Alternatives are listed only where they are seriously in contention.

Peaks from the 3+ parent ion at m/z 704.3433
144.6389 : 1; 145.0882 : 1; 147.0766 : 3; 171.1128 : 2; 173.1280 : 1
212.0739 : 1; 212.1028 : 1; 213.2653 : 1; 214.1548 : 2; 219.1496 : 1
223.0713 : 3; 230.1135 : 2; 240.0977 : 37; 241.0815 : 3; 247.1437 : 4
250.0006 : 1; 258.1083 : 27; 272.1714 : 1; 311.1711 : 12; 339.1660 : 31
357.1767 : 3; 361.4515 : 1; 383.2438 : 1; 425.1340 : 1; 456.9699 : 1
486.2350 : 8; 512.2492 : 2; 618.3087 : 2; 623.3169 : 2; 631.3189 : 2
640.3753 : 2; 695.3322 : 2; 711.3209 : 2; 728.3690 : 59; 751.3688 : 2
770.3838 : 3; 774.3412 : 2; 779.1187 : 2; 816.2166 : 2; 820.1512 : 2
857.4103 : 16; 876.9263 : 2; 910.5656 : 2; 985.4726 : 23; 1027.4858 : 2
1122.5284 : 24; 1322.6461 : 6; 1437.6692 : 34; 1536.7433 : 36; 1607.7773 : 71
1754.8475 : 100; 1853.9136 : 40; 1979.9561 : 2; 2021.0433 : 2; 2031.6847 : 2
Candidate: EQVFAVDSLHQEPGSSQPR
Confidence: secure
Lower-ranked matches: none
PTMs: none
Chemical formula: C90H139N27O32
Explained intensity: 89%
Source protein: DNA polymerase subunit gamma-2 (Polg2, Q9QZM2)
Fragment annotation:
171.1128,internal AV
219.1496,internal VF-CO
230.1135,a2
240.0977,b2-H2O
241.0815,b2-NH3
247.1437,internal VF
258.1083,b2
272.1714,y2
339.1660,b3-H2O
357.1767,b3
486.2350,b4-H2O
618.3087,y11(2+)
631.3189,y6
728.3690,y7
857.4103,y8
985.4726,y9
1122.5284,y10
1322.6461,y12
1437.6692,y13
1536.7433,y14
1607.7773,y15
1754.8475,y16
1853.9136,y17

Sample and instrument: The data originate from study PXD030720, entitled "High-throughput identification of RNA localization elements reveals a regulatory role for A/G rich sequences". Sample organism: Mus musculus. The study identifies RNA sequence elements in mouse 3′ UTRs that direct transcripts to neurites, using a massively parallel reporter assay in neuronal cell lines. Proteins binding the identified localization elements were found by pull-down with desthiobiotinylated RNA probes from lysates of differentiated CAD or N2a cells, followed by LC-MS/MS. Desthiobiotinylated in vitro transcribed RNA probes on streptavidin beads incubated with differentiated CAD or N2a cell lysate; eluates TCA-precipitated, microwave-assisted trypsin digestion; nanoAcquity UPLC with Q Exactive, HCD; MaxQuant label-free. Sample conditions: material: RNA pull-down eluate from differentiated neuronal cell lysate; extract: desthiobiotinylated RNA affinity purification. The digest was prepared with trypsin. These spectra were measured on Q Exactive HF. Note that fragments of known charge are reported as if singly charged.